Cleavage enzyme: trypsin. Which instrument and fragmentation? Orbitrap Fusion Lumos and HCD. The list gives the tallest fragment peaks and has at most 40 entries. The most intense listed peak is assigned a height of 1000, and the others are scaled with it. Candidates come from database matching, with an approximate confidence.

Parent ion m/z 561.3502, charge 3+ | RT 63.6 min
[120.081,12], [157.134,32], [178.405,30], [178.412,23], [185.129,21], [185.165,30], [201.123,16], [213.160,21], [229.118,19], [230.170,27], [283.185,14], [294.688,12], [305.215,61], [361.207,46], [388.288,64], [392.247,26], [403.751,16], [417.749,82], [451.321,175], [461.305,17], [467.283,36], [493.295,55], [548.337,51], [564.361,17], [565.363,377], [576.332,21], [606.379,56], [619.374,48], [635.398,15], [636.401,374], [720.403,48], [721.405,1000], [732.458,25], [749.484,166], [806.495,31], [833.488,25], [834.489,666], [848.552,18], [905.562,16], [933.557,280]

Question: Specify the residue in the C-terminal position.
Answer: Lysine (K).

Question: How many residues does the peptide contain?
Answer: A total of 10 residues.

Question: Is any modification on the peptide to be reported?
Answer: Yes - a TMTpro tag on the N-terminus and a TMTpro tag on K10.

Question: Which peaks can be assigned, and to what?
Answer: 451.321 -> y1, 565.363 -> y2, 283.185 -> y2++, 636.401 -> y3, 749.484 -> y4, 848.552 -> y5, 392.247 -> b1, 493.295 -> b2, 606.379 -> b3, 721.405 -> b4, 834.489 -> b5, 933.557 -> b6, 548.337 -> y2-NH3, 619.374 -> y3-NH3, 732.458 -> y4-NH3, 806.495 -> a5, 905.562 -> a6, 157.134 -> int. LA-CO, 185.129 -> int. LA, 185.165 -> int. IV-CO, 201.123 -> int. LD-CO, 213.160 -> int. IV, 229.118 -> int. LD, 305.215 -> intact tag

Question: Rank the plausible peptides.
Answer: (tmtpro)-STLDIVLANK(tmtpro)
Chance of being right: 99%
Lower-ranked matches: none found

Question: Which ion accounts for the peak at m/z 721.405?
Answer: That's b4 at m/z 721.405, in other words the first 4 residues (STLD), charge 1+.